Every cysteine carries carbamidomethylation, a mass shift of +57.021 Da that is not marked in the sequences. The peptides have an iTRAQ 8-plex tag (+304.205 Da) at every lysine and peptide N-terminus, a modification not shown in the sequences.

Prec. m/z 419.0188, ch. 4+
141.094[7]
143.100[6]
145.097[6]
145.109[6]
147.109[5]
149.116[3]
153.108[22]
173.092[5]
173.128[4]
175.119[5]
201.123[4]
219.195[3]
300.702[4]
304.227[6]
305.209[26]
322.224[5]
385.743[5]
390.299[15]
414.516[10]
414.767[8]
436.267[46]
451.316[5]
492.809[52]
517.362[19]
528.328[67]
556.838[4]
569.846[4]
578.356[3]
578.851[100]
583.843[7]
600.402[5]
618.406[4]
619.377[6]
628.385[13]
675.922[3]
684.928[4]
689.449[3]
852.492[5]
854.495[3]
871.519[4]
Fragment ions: 175.119 is y1, 385.743 is y3^2, 871.519 is y4, 436.267 is y4^2, 492.809 is y5^2, 528.328 is y6^2, 578.851 is y7^2, 628.385 is y8^2, 517.362 is b2, 618.406 is b3, 689.449 is b4, 854.495 is y4-NH3, 569.846 is y7-H2O^2, 619.377 is y8-H2O^2, 600.402 is b3-H2O, 390.299 is a1, 414.516 is precursor-H2O^4, 145.097 is int TA-CO, 173.092 is int TA, 173.128 is int VT-CO, 201.123 is int VT, 305.209 is whole tag, 414.767 is precursor-H2O^4+i
Rank 1: LVTAITYKR, probability 99%
Modified residues: only the fixed ones
Chemical formula: C63[13C]14H133N19[15N]2O19
Precursor error: -2.2 ppm
Intensity explained: 81%
Bonds covered: 7 of 8
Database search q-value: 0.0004
Taxon: Phaeodactylum tricornutum
Residues the ladder does not order: Y7-K8

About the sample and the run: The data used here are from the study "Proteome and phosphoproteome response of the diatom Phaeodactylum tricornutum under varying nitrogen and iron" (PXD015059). The biological material was derived from Phaeodactylum tricornutum. Conditions of this sample: material: cells. Proteins were subjected to digestion with trypsin. Spectra from LTQ Orbitrap Velos.